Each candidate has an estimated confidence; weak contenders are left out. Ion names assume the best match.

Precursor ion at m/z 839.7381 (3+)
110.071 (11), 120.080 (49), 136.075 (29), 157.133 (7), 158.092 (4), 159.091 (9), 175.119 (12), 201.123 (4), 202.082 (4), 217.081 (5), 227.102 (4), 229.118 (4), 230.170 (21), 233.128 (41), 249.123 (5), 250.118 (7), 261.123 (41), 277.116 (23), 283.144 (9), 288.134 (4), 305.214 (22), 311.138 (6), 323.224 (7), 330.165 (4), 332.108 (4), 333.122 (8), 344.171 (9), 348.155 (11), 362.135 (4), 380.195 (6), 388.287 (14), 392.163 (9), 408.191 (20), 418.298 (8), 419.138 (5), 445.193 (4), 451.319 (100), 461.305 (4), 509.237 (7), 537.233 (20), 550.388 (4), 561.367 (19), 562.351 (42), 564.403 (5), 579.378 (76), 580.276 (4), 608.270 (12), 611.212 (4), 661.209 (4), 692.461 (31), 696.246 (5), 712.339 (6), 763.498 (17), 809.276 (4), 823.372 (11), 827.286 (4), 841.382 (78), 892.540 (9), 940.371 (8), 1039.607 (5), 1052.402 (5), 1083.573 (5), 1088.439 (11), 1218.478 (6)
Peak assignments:
451.319	y1
579.378	y2
692.461	y3
763.498	y4
892.540	y5
1039.607	y6
333.122	b3
611.212	b5
827.286	b7
940.371	b8
1218.478	b10
561.367	y2-H2O
562.351	y2-NH3
809.276	b7-H2O
201.123	internal DL-CO
202.082	internal SN
217.081	internal DT
229.118	internal DL
233.128	internal PY-CO
249.123	internal FE-CO
261.123	internal PY
277.116	internal FE
283.144	internal YF-CO
311.138	internal YF
330.165	internal TDL
332.108	internal DTD
348.155	internal FEA
392.163	internal MPY
408.191	internal PYF
445.193	internal DTDL
537.233	internal PYFE
608.270	internal PYFEA
120.080	immonium F
136.075	immonium Y
305.214	tag ion
Top hit: MSNYDTDLFMPYFEAIQK(+304.21)
How sure: very strong, 99%
PTMs: a TMTpro tag on K18
Monoisotopic mass: 2516.1928 Da
Intensity explained: 70%
Cleavages seen: 11 of 17
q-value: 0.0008
Neutral mass: 2516.192 Da

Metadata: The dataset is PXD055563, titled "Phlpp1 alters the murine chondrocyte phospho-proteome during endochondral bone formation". Organism(s): Mus musculus. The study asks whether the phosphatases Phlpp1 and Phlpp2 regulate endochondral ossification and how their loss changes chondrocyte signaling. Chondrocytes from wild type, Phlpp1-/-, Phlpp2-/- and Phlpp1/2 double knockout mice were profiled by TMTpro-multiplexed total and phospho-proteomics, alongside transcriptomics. Conditions of this sample: material: chondrocytes; extract: total protein (unenriched); fraction: 03. Proteins were cut into peptides with trypsin. Spectra from Orbitrap Fusion Lumos.